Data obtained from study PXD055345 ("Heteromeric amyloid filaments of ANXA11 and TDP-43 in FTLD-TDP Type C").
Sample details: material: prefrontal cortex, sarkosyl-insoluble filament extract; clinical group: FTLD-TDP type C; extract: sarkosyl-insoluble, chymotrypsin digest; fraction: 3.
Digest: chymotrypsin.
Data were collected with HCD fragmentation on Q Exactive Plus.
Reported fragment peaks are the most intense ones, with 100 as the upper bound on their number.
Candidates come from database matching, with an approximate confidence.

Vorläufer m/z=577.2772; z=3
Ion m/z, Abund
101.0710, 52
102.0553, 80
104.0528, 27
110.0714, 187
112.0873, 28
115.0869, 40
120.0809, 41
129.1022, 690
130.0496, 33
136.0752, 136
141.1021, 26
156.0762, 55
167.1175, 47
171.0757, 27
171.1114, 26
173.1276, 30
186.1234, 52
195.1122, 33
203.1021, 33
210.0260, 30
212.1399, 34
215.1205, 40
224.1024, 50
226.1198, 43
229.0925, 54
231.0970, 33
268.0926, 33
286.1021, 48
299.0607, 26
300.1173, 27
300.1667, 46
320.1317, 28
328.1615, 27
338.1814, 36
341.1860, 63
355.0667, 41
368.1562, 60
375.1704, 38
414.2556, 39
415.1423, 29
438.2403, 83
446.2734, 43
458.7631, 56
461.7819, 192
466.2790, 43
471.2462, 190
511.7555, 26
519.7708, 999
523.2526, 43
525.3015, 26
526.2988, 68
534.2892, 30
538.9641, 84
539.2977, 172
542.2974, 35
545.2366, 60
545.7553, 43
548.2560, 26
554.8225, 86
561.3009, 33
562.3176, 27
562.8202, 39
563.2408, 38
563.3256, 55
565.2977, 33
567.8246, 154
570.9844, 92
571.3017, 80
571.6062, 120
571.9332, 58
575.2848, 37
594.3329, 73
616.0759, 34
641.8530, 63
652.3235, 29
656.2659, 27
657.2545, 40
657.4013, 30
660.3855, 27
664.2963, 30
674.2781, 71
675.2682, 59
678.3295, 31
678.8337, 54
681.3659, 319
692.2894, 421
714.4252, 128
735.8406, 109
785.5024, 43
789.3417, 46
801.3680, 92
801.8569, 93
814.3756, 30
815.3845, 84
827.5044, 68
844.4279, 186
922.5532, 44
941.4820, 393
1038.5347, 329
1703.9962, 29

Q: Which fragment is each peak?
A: {"519.77": "y8^2", "692.29": "b6", "941.48": "y7", "1038.53": "y8", "681.37": "y5", "471.25": "y7^2", "844.43": "y6", "136.08": "imm(Y)", "571.61": "precursor-17^3", "735.84": "y12^2", "801.37": "y13^2", "102.06": "imm(E)", "594.33": "y4", "674.28": "b6-18", "341.19": "y5^2", "545.24": "b5-18", "675.27": "b6-17", "101.07": "imm(Q)", "167.12": "int(PP-28)", "789.34": "b7", "466.28": "y3", "563.24": "b5", "375.17": "b3", "575.28": "y9-18^2", "338.18": "y2", "195.11": "int(PP)", "203.10": "int(TE-28)", "231.10": "int(TE)", "678.33": "y11^2", "664.30": "a6", "112.09": "imm(R-17)", "104.05": "imm(M)"}

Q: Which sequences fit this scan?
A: KMDSTEPPYSQKRY
Assignment confidence: firm

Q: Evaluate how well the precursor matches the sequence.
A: The calculated m/z is 577.2786, so the error is -2.5 ppm.

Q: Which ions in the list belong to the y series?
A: y2, y3, y4, y5, y6, y7, y8, y11, y12 and y13.

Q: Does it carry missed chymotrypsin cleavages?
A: 1, namely after Y9.